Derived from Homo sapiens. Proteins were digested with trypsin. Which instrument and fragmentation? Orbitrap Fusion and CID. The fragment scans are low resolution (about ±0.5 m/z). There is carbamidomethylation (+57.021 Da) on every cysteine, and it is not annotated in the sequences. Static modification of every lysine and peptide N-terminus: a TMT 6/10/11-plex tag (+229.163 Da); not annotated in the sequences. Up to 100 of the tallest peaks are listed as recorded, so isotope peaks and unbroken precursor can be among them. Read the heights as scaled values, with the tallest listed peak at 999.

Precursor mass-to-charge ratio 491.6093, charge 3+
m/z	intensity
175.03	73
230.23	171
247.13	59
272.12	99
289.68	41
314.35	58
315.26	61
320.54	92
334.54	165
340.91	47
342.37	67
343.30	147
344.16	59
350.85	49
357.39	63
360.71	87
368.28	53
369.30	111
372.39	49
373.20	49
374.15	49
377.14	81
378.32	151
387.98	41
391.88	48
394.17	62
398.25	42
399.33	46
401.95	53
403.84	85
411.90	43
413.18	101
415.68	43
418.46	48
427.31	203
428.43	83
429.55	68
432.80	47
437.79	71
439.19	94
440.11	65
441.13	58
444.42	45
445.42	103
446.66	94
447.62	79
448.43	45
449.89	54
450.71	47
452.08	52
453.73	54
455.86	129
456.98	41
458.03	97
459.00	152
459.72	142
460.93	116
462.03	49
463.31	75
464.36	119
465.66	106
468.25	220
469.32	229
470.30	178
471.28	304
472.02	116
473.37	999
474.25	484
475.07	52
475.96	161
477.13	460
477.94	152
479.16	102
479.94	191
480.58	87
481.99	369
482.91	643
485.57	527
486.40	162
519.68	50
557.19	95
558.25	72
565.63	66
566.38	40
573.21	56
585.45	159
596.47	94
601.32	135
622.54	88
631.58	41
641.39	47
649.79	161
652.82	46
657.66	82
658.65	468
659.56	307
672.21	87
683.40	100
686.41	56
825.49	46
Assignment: IQNTSSQGRPR
Confidence in the match: 0.99
Alternative assignments: nothing close
Modifications: only the fixed ones; Formula: C57[13C]4H106N21[15N]O20; Calculated mass: 1471.8058 Da; Precursor mass error: +0.2 ppm; Share of listed intensity explained: 7%; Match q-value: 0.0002; Order taken from the database: S5-R9, P10-R11
Peak annotations: y2 at 272.12, b1 at 343.30, b2 at 471.28, b3 at 585.45, b9^2 at 601.32, b4 at 686.41